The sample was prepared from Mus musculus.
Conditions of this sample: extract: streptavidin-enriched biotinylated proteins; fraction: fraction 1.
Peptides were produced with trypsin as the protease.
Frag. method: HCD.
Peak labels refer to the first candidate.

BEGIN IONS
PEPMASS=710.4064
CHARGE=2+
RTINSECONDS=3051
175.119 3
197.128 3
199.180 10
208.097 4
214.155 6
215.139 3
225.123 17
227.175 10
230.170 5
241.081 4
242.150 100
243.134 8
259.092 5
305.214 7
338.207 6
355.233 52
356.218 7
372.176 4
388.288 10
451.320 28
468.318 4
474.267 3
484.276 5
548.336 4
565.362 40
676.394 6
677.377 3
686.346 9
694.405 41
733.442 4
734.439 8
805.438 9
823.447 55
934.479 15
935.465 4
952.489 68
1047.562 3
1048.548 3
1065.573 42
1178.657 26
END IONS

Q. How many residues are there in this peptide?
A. It has 9 residues.

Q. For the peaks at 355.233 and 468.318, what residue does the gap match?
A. With a residue mass of 113.084, leucine or isoleucine (L/I) matches the gap of 113.085.

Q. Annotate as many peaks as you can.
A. internal-LL-28 at 199.180; a2 at 214.155; internal-LE-28 at 215.139; b2-17 at 225.123; internal-LL at 227.175; internal-EE-18 at 241.081; b2 at 242.150; internal-LE at 243.134; internal-EE at 259.092; whole tag at 305.214; b3-17 at 338.207; b3 at 355.233; internal-LLE at 356.218; internal-LEE at 372.176; y1 at 451.320; b4 at 468.318; internal-QLLE at 484.276; y2-17 at 548.336; y2 at 565.362; y3-18 at 676.394; y3-17 at 677.377; y3 at 694.405; y4-18 at 805.438; y4 at 823.447; y5-18 at 934.479; y5-17 at 935.465; y5 at 952.489; y6-18 at 1047.562; y6-17 at 1048.548; y6 at 1065.573; y7 at 1178.657

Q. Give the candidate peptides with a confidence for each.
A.
1) LQLLEEENK[+304.2071] (prob. 0.99)

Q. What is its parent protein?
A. Mitochondrial fission factor (Mff, Q6PCP5), residues 256 to 264.

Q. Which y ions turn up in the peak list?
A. y1, y2, y3, y4, y5, y6 and y7.